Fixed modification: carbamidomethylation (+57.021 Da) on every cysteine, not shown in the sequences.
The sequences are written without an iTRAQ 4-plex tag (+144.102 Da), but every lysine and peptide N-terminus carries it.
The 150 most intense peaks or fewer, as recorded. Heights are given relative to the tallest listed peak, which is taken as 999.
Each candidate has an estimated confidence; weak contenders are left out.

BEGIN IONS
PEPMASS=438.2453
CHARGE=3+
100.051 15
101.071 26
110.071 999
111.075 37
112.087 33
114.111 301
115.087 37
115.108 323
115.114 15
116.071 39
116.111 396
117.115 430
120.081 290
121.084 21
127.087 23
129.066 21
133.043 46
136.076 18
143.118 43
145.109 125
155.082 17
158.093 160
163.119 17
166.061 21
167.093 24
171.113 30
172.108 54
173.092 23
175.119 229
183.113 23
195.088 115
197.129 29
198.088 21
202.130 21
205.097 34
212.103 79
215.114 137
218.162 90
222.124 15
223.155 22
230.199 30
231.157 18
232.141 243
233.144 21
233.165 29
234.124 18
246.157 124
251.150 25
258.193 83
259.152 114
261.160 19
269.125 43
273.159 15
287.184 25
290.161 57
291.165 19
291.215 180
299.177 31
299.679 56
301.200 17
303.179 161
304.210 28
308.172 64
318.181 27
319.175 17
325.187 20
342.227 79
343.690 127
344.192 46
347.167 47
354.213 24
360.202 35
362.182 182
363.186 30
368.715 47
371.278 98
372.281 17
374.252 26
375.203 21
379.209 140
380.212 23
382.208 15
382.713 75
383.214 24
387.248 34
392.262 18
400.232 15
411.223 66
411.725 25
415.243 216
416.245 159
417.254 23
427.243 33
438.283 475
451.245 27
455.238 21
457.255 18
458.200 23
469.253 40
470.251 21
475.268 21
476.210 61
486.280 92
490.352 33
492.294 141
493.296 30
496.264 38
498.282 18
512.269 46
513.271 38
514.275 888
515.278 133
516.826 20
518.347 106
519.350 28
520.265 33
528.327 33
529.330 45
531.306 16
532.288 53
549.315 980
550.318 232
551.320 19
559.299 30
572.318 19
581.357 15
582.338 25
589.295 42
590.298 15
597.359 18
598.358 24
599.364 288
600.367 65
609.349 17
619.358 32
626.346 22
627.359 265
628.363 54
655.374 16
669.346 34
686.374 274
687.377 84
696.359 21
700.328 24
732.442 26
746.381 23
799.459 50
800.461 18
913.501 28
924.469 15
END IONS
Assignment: TGPNLHGLFGR [near certain, 99%]
Formula: C56[13C]3H93N18[15N]O15
Monoisotopic mass: 1311.7170 Da
Mass error: -2.2 ppm
Residues whose order the peaks leave open: none
Annotated peaks: immonium H (110.071) | immonium H+i (111.075) | immonium R-NH3 (112.087) | reporter (114.111) | reporter (115.108) | reporter (115.114) | reporter (116.111) | reporter (117.115) | immonium F (120.081) | immonium F+i (121.084) | internal GP-CO (127.087) | internal GL-CO (143.118) | cleaved tag (145.109) | internal GP (155.082) | y1-NH3 (158.093) | internal HG-CO (167.093) | internal GL (171.113) | y1 (175.119) | internal HG (195.088) | internal FG (205.097) | internal PN (212.103) | y2-NH3 (215.114) | a1 (218.162) | internal LH-CO (223.155) | y2 (232.141) | y2+i (233.144) | internal LF-CO (233.165) | b1 (246.157) | internal LH (251.150) | internal LF (261.160) | internal GPN (269.125) | b2 (303.179) | internal LHG (308.172) | internal GLF (318.181) | internal PNL (325.187) | y6^2 (343.690) | y6^2+i (344.192) | y3-NH3 (362.182) | y3-NH3+i (363.186) | internal GLFG (375.203) | y3 (379.209) | y3+i (380.212) | internal GPNL (382.208) | b6^2 (382.713) | b6^2+i (383.214) | b3 (400.232) | b7^2 (411.223) | b7^2+i (411.725) | internal HGLF (455.238) | y8^2 (457.255) | y4-NH3 (475.268) | a4 (486.280) | y4 (492.294) | y4+i (493.296) | b4-H2O (496.264) | b4 (514.275) | b4+i (515.278) | y5-NH3 (532.288) | y5 (549.315) | y5+i (550.318) | y5+2i (551.320) | a5 (599.364) | a5+i (600.367) | b5-H2O (609.349) | b5 (627.359) | b5+i (628.363) | y6-NH3 (669.346) | y6 (686.374) | y6+i (687.377) | y7 (799.459) | y7+i (800.461) | y8 (913.501)

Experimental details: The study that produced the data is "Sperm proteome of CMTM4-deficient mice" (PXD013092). Organism(s): Mus musculus. Sample details: material: sperm; itraq mix: Cmtm4 knockout and wild type. Protease: trypsin. The instrument in this experiment was Q Exactive.